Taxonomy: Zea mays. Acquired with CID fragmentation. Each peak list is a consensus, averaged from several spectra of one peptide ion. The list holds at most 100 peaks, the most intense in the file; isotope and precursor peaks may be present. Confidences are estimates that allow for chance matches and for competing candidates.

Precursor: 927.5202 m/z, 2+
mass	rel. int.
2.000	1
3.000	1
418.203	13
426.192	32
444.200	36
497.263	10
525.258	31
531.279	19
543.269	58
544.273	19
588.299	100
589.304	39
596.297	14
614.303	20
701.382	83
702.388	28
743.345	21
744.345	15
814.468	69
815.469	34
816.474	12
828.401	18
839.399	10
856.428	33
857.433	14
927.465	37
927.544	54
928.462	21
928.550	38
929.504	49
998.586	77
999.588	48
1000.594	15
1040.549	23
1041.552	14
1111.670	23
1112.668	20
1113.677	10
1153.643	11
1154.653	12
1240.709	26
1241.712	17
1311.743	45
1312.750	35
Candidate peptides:
* VENTVAELALILGINER (99%)
Molecular formula: C81H140N22O27; Calculated mass: 1853.0258 Da; Order not shown by the fragments: V1-T4, A9-L10, N15-R17
Annotation: y3 418.203 | b4-H2O 426.192 | b4 444.200 | b5-H2O 525.258 | y4 531.279 | b5 543.269 | b5 M+1 544.273 | y5 588.299 | y5 M+1 589.304 | b6-H2O 596.297 | b6 614.303 | y6 701.382 | y6 M+1 702.388 | b7 743.345 | b7 M+1 744.345 | y7 814.468 | y7 M+1 815.469 | y7 M+2 816.474 | b8-NH3 839.399 | b8 856.428 | b8 M+1 857.433 | y9 998.586 | y9 M+1 999.588 | y9 M+2 1000.594 | b10 1040.549 | b10 M+1 1041.552 | y10 1111.670 | y10 M+1 1112.668 | y10 M+2 1113.677 | b11 1153.643 | b11 M+1 1154.653 | y11 1240.709 | y11 M+1 1241.712 | y12 1311.743 | y12 M+1 1312.750